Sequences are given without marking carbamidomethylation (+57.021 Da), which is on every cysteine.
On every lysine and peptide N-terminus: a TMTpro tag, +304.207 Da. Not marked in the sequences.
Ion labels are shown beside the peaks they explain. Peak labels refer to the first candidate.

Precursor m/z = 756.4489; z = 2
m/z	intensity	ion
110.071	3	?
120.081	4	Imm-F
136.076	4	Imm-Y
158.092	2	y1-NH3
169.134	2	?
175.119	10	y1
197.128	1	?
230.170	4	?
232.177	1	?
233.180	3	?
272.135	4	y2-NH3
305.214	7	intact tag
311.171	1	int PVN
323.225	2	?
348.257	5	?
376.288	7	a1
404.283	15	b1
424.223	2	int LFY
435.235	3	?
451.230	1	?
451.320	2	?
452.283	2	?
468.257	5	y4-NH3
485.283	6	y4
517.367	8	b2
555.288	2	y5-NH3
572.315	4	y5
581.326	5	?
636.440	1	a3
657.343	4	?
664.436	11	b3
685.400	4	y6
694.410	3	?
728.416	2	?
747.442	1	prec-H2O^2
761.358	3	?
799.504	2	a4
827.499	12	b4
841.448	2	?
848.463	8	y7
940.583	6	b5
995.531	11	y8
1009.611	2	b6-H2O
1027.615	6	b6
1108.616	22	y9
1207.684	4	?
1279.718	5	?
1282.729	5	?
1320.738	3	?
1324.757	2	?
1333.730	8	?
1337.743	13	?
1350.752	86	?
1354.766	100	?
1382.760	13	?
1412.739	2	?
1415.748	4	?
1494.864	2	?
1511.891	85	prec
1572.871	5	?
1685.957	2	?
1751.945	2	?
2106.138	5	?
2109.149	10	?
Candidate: VLFYISPVNR
Match confidence: 0.99
Also possible: -
Modifications: only the fixed ones | Formula: C66[13C]7H115N15[15N]2O17 | Calculated mass: 1510.8832 Da | Intensity explained: 44% | Backbone bonds with an ion: 7 of 9 | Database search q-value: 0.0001 | Taxon: Rattus norvegicus | Precursor neutral mass: 1510.883 Da | Residues the ladder does not order: P7-N9

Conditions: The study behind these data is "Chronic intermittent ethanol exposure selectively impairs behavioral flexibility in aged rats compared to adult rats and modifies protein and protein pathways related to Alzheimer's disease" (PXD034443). The sample material stems from Rattus norvegicus. Conditions of this sample: material: hippocampus; time: aged (70 weeks old at start); tmt mix: ethanol gavage and water gavage rats; fraction: 3. Enzyme: trypsin. The instrument in this experiment was Q Exactive HF.